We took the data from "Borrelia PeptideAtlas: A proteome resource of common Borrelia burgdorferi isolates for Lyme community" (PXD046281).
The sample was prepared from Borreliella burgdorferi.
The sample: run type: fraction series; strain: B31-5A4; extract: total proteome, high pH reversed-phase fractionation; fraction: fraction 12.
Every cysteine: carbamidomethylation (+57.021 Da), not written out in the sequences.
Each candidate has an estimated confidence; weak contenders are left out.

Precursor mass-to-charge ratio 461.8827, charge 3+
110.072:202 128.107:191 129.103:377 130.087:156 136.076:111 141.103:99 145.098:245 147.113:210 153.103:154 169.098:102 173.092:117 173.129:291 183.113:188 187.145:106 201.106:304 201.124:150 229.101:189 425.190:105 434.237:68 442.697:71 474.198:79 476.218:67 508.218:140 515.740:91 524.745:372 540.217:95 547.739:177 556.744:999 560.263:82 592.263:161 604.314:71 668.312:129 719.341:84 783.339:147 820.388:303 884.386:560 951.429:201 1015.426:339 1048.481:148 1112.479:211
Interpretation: VTAPMTDKDMM(+15.99)K, probability 50%; VTAPMTDKDM(+15.99)MK, probability 45%
Positional isomers that this scan does not fully resolve.
Neutral mass: 1382.626 Da
Assigned peaks under the best match: {"y9(2+)": 556.744, "y7": 884.386, "y1-18": 129.103, "y9-64(2+)": 524.745, "y8": 1015.426, "internal PM-28": 201.106, "y7-64": 820.388, "a2": 173.129, "internal TA-28": 145.098, "y9": 1112.479, "y1": 147.113, "y8-64": 951.429, "internal PM": 229.101, "b2-18": 183.113, "y9-18(2+)": 547.739, "y10(2+)": 592.263, "y1-17": 130.087, "b2": 201.124, "y9-64": 1048.481, "y6": 783.339, "y8(2+)": 508.218, "y5": 668.312, "internal TA": 173.092, "y3": 425.190, "internal AP": 169.098, "internal AP-28": 141.103, "y4": 540.217, "y6-64": 719.341, "y10-64(2+)": 560.263, "y5-64": 604.314, "y7(2+)": 442.697, "y4-64": 476.218}